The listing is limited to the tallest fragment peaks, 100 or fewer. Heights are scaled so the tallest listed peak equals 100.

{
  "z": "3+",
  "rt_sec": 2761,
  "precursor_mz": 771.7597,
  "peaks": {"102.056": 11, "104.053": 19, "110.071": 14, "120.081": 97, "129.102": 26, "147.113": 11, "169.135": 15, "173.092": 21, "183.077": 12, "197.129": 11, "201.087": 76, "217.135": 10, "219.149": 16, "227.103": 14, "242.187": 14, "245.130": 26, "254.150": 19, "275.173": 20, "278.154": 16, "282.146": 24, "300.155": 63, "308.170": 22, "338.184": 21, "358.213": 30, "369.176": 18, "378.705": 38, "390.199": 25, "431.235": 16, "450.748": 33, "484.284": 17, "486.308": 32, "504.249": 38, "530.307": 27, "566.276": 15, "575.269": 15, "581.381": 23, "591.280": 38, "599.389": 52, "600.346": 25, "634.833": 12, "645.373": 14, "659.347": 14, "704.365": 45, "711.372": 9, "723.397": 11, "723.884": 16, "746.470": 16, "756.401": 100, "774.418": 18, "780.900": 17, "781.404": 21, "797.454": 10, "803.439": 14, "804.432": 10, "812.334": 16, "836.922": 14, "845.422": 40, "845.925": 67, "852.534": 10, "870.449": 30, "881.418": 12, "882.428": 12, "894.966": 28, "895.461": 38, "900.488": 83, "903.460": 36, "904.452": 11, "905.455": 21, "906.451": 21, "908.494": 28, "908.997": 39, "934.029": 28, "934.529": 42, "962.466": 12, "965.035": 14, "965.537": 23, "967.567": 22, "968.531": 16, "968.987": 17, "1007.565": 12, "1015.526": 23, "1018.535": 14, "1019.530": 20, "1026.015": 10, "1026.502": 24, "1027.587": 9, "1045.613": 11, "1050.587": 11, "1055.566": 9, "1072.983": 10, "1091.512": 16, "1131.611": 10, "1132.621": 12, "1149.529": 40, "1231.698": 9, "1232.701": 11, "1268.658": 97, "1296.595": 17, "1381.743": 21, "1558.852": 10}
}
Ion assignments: y1 at 147.113, y2 at 278.154, y4 at 504.249, y5 at 591.280, y6 at 704.365, y7 at 803.439, y8 at 900.488, y8^2 at 450.748, y9 at 1015.526, y12 at 1268.658, y12^2 at 634.833, y13 at 1381.743, y17^2 at 934.029, y18^2 at 1007.565, b2 at 201.087, b3 at 300.155, b7 at 804.432, b9 at 1045.613, b11^2 at 600.346, y1-H2O at 129.102, b2-H2O at 183.077, b3-H2O at 282.146, b9-H2O at 1027.587, a1 at 102.056, a2 at 173.092, int PGV at 254.150, int PFL at 358.213, int PGVD at 369.176, int PFLK at 486.308, int PFLKL at 599.389, Imm-M at 104.053, Imm-F at 120.081, y17^2+i at 934.529
Likeliest peptide: EAVFPFLKLPGVDPVLSPEMK
Certainty: almost certain
Modified residues: none
Share of listed intensity explained: 44%
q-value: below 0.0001
Source protein: Carbamoyl phosphate synthase large chain (carB, Q6LYH8)
Position in protein: 900-920
Neutral mass: 2312.257 Da
Further peaks fit a co-eluting peptide: GLHPSGLQDILVNNVKELVALNPEVQGAR, charge 4, m/z 770.93; its peaks: b3 at 308.170, y4 at 431.235, y5 at 530.307, y6 at 659.347, y7 at 756.401, y8 at 870.449, b9 at 905.455, b10 at 1018.535, b11 at 1131.611

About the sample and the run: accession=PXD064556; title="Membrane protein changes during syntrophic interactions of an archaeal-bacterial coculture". Organisms in this study: Nitratidesulfovibrio vulgaris str. Hildenborough and Methanococcus maripaludis S2. Protein digestion was performed with trypsin. Acquisition details: instrument Orbitrap Exploris 480, fragmentation HCD.